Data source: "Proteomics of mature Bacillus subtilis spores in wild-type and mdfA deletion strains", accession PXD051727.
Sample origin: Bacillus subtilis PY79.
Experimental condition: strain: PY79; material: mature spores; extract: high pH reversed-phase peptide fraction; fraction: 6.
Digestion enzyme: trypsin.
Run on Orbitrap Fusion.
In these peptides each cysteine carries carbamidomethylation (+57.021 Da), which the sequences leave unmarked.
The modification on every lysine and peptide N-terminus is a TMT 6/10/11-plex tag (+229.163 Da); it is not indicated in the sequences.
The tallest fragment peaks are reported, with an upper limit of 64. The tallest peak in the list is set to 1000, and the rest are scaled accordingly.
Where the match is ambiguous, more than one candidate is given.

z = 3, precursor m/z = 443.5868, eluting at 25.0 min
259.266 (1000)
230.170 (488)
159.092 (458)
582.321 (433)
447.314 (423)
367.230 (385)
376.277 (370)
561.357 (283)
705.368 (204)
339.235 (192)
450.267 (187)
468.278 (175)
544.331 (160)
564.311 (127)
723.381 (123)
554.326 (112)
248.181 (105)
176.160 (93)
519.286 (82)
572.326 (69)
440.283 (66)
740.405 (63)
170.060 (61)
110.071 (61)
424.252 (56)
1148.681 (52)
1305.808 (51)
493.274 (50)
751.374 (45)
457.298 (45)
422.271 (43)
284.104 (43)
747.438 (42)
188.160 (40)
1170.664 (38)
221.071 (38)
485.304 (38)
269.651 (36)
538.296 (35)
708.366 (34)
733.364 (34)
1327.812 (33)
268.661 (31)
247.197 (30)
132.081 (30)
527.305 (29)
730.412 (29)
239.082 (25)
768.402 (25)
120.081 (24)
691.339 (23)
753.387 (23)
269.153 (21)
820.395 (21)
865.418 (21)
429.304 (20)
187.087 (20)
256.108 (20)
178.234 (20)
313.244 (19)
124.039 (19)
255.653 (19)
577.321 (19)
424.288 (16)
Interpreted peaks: 376.277 -> y1 +K, 447.314 -> y2 +A, 561.357 -> y3 +N, 747.438 -> y4 +W, 367.230 -> b1 +H, 468.278 -> b2 +T, 582.321 -> b3 +N, 768.402 -> b4 +W, 429.304 -> y2-H2O, 544.331 -> y3-NH3, 730.412 -> y4-NH3, 450.267 -> b2-H2O, 564.311 -> b3-H2O, 751.374 -> b4-NH3, 865.418 -> b5-NH3, 339.235 -> a1, 440.283 -> a2, 554.326 -> a3, 740.405 -> a4, 110.071 -> imm. H, 159.092 -> imm. W, 230.170 -> intact tag
Sequence: HTNWNAK (0.99)
Modifications: only the fixed ones; Chemical formula: C54[13C]8H95N15[15N]2O15; Calculated monoisotopic mass: 1327.7403 Da; Precursor mass error: -1.3 ppm; Bond coverage: 6 of 6; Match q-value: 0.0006; Organism: Bacillus subtilis; Order not fixed by the main ion series: none